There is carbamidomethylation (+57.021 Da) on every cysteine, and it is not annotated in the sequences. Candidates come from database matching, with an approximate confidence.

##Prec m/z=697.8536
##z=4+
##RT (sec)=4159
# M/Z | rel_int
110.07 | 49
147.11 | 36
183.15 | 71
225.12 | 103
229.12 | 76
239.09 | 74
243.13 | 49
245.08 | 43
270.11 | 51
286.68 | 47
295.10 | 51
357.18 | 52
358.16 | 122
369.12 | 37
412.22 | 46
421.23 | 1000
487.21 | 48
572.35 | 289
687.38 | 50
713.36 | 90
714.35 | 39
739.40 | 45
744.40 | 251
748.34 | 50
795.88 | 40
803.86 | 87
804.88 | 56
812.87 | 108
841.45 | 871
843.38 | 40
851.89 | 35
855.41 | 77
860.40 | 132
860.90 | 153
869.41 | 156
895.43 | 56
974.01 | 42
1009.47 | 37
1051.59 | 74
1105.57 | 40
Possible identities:
  [+42.0106]-SLDEK[+114.0429]NPAYHPESLPLPGDTRPAK - 99%
Mods: acetylation on the N-terminus and a diglycine remnant of ubiquitin on K5
Molecular formula: C122H190N34O41
Calculated mass: 2787.3828 Da
Error: +0.9 ppm
Explained intensity: 81%
Cleavages seen: 11 of 23
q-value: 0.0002
Precursor neutral mass: 2787.385 Da
Residues whose order the peaks leave open: S1-L2, E4-N6, P7-H10, P11-S13, P15-L16, T20-A23
Peak assignments: 147.11 y1, 572.35 y5, 286.68 y5(2+), 687.38 y6, 744.40 y7, 841.45 y8, 421.23 y8(2+), 1051.59 y10, 739.40 y14(2+), 243.13 b2, 358.16 b3, 843.38 b6, 812.87 b13(2+), 869.41 b14(2+), 412.22 y8-H2O(2+), 225.12 b2-H2O, 803.86 b13-H2O(2+), 860.40 b14-H2O(2+), 229.12 int. LD, 245.08 int. DE, 270.11 int. PGD, 110.07 imm H, 860.90 b14-H2O(2+) 13C

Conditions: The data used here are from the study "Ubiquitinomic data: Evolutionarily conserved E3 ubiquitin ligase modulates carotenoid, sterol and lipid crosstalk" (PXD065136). The sample originates from Phaffia rhodozyma. Recorded for this sample: strain: CBS 6938; genotype: wild type; material: cells; time: 12 h culture; extract: K-ε-GG ubiquitin remnant peptide enrichment. The sample was digested using trypsin. Acquired on Q Exactive HF-X with HCD.